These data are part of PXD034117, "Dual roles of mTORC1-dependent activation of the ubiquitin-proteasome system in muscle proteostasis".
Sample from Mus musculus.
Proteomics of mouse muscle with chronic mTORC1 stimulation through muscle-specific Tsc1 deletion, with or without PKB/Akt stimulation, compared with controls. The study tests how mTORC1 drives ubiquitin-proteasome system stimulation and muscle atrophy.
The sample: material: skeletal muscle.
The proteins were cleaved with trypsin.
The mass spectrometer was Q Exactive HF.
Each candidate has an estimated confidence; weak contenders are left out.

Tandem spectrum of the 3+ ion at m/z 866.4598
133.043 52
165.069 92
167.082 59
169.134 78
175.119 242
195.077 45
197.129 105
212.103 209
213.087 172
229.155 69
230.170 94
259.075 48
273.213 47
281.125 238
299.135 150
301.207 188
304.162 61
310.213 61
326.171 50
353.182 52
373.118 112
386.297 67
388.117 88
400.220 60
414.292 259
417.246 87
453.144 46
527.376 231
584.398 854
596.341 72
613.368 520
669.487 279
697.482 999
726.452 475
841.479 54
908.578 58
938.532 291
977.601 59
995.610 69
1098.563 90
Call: (+229.16)-AILGLPNSVEEM(+15.99)C(+57.02)PDIPVLER
How sure: 99%
Modifications: a TMT 6/10/11-plex tag on the N-terminus, oxidation on M12 and carbamidomethylation on C13; Molecular formula: C110[13C]4H190N27[15N]O36S2; Calculated mass: 2596.3444 Da; Precursor mass error: +5.1 ppm; Matched intensity: 93%; Bonds covered: 15 of 20; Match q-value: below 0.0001; Protein match: Ryanodine receptor 1 (Ryr1, E9PZQ0); Protein positions: 3229-3249
Peak assignments: 175.12 (y1), 304.16 (y2), 417.25 (y3), 613.37 (y5), 726.45 (y6), 841.48 (y7), 938.53 (y8), 1098.56 (y9), 301.21 (b1), 414.29 (b2), 527.38 (b3), 584.40 (b4), 697.48 (b5), 908.58 (b7), 995.61 (b8), 400.22 (y3-NH3), 596.34 (y5-NH3), 977.60 (b8-H2O), 273.21 (a1), 386.30 (a2), 669.49 (a5), 169.13 (int. PV-CO), 197.13 (int. PV), 212.10 (int. PN), 213.09 (int. PD), 281.13 (int. PNS-H2O), 299.14 (int. PNS), 310.21 (int. IPV), 326.17 (int. PDI), 373.12 (int. C(+57.02)PD), 133.04 (imm C(cam)), 230.17 (whole tag)